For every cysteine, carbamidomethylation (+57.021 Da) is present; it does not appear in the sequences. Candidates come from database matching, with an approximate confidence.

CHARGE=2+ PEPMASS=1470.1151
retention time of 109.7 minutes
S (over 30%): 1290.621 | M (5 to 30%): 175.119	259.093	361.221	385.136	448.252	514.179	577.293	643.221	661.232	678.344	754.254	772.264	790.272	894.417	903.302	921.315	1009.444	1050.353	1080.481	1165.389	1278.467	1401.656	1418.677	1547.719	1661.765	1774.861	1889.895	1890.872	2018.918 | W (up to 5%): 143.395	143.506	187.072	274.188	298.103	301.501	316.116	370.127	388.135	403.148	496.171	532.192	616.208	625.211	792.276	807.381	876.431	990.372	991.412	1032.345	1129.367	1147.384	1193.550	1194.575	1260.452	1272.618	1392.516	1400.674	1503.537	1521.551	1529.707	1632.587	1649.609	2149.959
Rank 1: ESGEEEEMEDLNEQPLADSETESSVR (0.99)
Molecular formula: C116H183N31O56S
Monoisotopic mass: 2938.2146 Da
Explained intensity: 90%
Protein: Thioredoxin related transmembrane protein 4 (TMX4, A0A8V0Z5Y9)
Identified fragments: y1 175.119; GE internal 187.072; EE internal 259.093; y2 274.188; GEE-H2O internal 298.103; GEE internal 316.116; y3 361.221; EEE-H2O internal 370.127; b4-H2O 385.136; EEE internal 388.135; b4 403.148; y4 448.252; b5-H2O 514.179; b5 532.192; y5 577.293; b6-H2O 643.221; b6 661.232; y6 678.344; b7-H2O 772.264; b7 790.272; y7 807.381; y8 894.417; b8-H2O 903.302; b8 921.315; y9 1009.444; b9-H2O 1032.345; b9 1050.353; y10 1080.481; b10-H2O 1147.384; b10 1165.389; b11-H2O 1260.452; y12-H2O 1272.618; b11 1278.467; y12 1290.621; b12 1392.516; y13-H2O 1400.674; y13-NH3 1401.656; y13 1418.677; b13-H2O 1503.537; b13 1521.551; y14-H2O 1529.707; y14 1547.719; b14-NH3 1632.587; b14 1649.609; y15 1661.765; y16 1774.861; y17 1889.895; y18 2018.918; y19 2149.959

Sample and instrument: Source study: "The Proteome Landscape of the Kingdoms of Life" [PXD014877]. Automated in-StageTip (PreOmics iST) lysis, reduction and alkylation at 95 °C, trypsin/LysC digestion; eukaryotic peptides fractionated into 8 high-pH reversed-phase fractions; nanoLC on uPAC micropillar columns, label-free DDA on Q Exactive HF-X. For digestion, trypsin was used. For these spectra the fragmentation method was HCD.